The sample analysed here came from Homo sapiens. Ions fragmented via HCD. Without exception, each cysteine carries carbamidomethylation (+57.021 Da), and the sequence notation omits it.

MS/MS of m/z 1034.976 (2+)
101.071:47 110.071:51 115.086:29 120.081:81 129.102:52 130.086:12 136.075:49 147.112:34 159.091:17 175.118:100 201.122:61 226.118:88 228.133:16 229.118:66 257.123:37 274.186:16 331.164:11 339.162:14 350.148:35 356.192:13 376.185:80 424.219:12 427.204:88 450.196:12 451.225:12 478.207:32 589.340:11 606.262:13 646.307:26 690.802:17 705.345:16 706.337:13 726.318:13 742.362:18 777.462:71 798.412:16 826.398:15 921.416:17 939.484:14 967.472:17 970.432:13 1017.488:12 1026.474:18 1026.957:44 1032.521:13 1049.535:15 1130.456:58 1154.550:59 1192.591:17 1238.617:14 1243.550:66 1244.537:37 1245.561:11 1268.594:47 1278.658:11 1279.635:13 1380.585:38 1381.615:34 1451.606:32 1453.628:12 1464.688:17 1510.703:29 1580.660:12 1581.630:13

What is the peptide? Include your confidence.
DIFIEAHLCLNNSDHDR
Confidence: almost certain, 99%

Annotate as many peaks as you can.
110.071  Imm-H
120.081  Imm-F
175.118  y1
201.122  a2
228.133  internal LN
229.118  b2
376.185  b3
427.204  y3
451.225  internal IEAH
690.802  y11^2
726.318  y12^2
798.412  a7
826.398  b7
939.484  b8
970.432  y8
1026.474  precursor-NH3^2
1130.456  y9
1243.550  y10
1380.585  y11
1451.606  y12
1510.703  b13-NH3
1580.660  y13

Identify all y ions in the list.
y1, y3, y8, y9, y10, y11, y12 and y13.

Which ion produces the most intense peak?
At m/z 175.118: y1, corresponding to the last residue (R), charge 1+.

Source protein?
Large ribosomal subunit protein mL45 (MRPL45, Q9BRJ2), residues 143 to 159.

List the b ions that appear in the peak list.
b2, b3, b7 and b8.